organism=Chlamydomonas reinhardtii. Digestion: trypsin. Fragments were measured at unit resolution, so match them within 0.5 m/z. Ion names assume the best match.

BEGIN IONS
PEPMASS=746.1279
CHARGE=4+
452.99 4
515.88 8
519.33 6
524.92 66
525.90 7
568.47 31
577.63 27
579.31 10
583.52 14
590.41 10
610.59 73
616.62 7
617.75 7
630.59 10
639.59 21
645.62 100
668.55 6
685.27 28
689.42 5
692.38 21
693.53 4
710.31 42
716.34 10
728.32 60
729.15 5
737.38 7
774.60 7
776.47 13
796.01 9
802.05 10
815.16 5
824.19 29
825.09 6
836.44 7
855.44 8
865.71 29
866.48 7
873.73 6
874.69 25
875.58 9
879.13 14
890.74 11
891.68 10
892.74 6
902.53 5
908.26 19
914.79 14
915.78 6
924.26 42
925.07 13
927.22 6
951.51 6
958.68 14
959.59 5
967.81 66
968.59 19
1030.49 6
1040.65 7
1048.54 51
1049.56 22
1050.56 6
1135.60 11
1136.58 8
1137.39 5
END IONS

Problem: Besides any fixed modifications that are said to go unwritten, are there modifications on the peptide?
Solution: Yes, the peptide has carbamidomethylation on C24.

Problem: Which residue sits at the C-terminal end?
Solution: Lysine (K).

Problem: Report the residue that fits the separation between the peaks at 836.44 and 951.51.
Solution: Delta = 115.07; match: aspartate (D) (residue mass 115.03).

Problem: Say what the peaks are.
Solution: y11²⁺ 524.92 | y12²⁺ 568.47 | y6 579.31 | b5 or b16³⁺ 583.52 | b18³⁺ 645.62 | y14²⁺ 668.55 | y7 692.38 | y7 iso1 693.53 | b20³⁺ 716.34 | b14²⁺ 774.60 | b23³⁺ 802.05 | b15²⁺ 824.19 | y9 836.44 | b16-H2O²⁺ 865.71 | b16²⁺ 874.69 | b25³⁺ 879.13 | b17²⁺ 924.26 | y10 951.51 | b18-H2O²⁺ 958.68 | b18²⁺ 967.81 | y11-H2O 1030.49 | y11 1048.54 | y11 iso1 1049.56 | y12 1135.60 | y12 iso1 1136.58

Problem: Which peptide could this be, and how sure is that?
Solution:
#1 LKNNLVGHHGYVNTVTVSPDGSLC[Carbamidomethyl]ASGGK	confident

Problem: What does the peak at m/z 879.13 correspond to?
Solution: It is b25³⁺ at m/z 879.13: the first 25 residues (LKNNLVGHHGYVNTVTVSPDGSLCA), charge 3+.

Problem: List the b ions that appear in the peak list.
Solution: b14, b15, b16, b17, b18, b20, b23 and b25.